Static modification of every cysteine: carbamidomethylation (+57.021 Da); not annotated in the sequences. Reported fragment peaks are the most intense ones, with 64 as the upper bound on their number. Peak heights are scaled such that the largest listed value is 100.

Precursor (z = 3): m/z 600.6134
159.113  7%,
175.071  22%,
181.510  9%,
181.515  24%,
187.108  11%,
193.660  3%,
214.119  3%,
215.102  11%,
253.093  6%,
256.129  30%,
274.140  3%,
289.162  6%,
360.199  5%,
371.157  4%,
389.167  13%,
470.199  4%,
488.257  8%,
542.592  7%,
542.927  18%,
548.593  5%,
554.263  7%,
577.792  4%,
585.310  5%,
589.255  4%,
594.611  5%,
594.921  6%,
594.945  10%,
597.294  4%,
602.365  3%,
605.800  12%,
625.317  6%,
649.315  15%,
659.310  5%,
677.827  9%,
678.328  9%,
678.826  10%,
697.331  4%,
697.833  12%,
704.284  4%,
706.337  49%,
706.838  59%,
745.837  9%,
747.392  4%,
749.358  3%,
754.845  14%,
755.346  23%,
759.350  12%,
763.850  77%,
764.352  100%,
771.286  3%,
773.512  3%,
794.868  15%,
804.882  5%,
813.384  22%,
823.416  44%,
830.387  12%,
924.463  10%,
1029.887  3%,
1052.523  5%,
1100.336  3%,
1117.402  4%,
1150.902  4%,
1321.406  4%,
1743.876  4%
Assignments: 764.352 [y15^2 M+1]; 763.850 [y15^2]; 706.838 [y14^2 M+1]; 706.337 [y14^2]; 823.416 [y7]; 256.129 [b3-H2O]; 755.346 [y15-H2O^2 M+1]; 175.071 [b2]; 813.384 [y16^2]; 649.315 [y12^2]; 754.845 [y15-H2O^2]; 389.167 [b4]; 605.800 [y11^2]; 187.108 [int SV]; 215.102 [int VD]; 594.945 [p-H2O^3 M+1]; 924.463 [y8]; 678.826 [y13^2 M+2]; 678.328 [y13^2 M+1]; 677.827 [y13^2]; 488.257 [y4]; 159.113 [int SV-CO]; 542.592 [y16^3]; 625.317 [y5]; 360.199 [y3]; 594.611 [p-H2O^3]; 1052.523 [y9]; 697.331 [y14-H2O^2]; 371.157 [b4-H2O]; 274.140 [b3]
Best candidate: SSVDGGSGTQTPTHQQGR
Conf.: 99%
Not ruled out: none
Modifications: none
Cleavages seen: 12 of 17
Order taken from the database: G8-T9, P12-T13, Q16-R18

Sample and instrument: Organism(s): Chlamydomonas reinhardtii. Sample conditions: strain: CC-4422 (dhc1b-3, mt+); genotype: dhc1b-3 temperature-sensitive dynein-2 heavy chain mutant; material: cilia; treatment: 34 °C for 10 hours, in situ DSSO cross-linking; medium: Tris-acetate-phosphate (TAP); extract: DSSO cross-linked peptides, size exclusion chromatography fraction; fraction: SEC B12. The peptides come from proteins digested with trypsin. Acquired on Orbitrap Eclipse.